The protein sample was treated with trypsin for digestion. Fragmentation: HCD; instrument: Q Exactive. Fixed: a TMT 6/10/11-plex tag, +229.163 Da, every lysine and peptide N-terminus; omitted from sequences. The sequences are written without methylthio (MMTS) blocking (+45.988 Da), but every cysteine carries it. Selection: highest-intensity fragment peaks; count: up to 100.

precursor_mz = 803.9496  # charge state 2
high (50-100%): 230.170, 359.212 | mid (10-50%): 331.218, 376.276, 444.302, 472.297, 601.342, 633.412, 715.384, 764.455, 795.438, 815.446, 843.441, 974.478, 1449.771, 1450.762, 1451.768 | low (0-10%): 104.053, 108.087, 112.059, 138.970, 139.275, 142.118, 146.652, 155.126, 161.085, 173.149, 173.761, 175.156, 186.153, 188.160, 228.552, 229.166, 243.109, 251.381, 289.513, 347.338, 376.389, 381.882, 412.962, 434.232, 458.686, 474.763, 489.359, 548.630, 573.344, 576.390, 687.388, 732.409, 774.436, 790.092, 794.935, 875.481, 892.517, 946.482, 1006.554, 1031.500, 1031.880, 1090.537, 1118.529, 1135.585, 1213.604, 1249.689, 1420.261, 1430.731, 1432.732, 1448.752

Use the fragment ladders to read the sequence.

Charge 2+ and m/z 803.9496 put the neutral mass of the precursor at 1605.885 Da.

y ions read from the C-terminal end; the starting point is water plus a proton (19.018):
y1 376.276: +357.258 = K(+229.16)
y2 489.359: +113.083 = L/I
y3 576.390: +87.031 = S
y4 633.412: +57.022 = G
y5 764.455: +131.043 = M
y6 892.517: +128.062 = Q
y7 1006.554: +114.037 = N
y8 1135.585: +129.031 = E
What remains between the final y ion and the whole peptide (MH+)? 471.31 = a mass that would fit E + L/I, after taking off the terminal +229.16

The b series goes from the N-terminus, and its starting value is a proton (1.007):
b1 359.212: +358.205 = E with the terminal +229.16
b2 472.297: +113.085 = L/I
b3 601.342: +129.045 = E
b4 715.384: +114.042 = N
b5 843.441: +128.057 = Q
b6 974.478: +131.037 = M
b7 1031.500: +57.022 = G
b8 1118.529: +87.029 = S
Gap from the last b ion to MH+ - H2O: 470.35 = a mass that would fit K(+229.16) + L/I

The match is ELENQMGSLK (calculated mass 1605.880 Da). The steps do not tell L from I, so the letters chosen there are not shown by the ladders.

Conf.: 99%
Ions assigned: 230.170 = cleaved tag, 359.212 = b_1, 376.276 = y_1, 331.218 = a_1, 633.412 = y_4, 472.297 = b_2, 843.441 = b_5, 601.342 = b_3, 715.384 = b_4, 764.455 = y_5, 974.478 = b_6, 795.438 = prec-NH3^2, 444.302 = a_2, 815.446 = a_5, 573.344 = a_3, 489.359 = y_2, 1006.554 = y_7, 1118.529 = b_8, 576.390 = y_3, 1031.500 = b_7, 687.388 = a_4, 243.109 = int NQ, 1135.585 = y_8, 892.517 = y_6, 946.482 = a_6, 1090.537 = a_8, 794.935 = prec-H2O^2, 1213.604 = b_9-H2O, 875.481 = y_6-NH3, 104.053 = imm(M)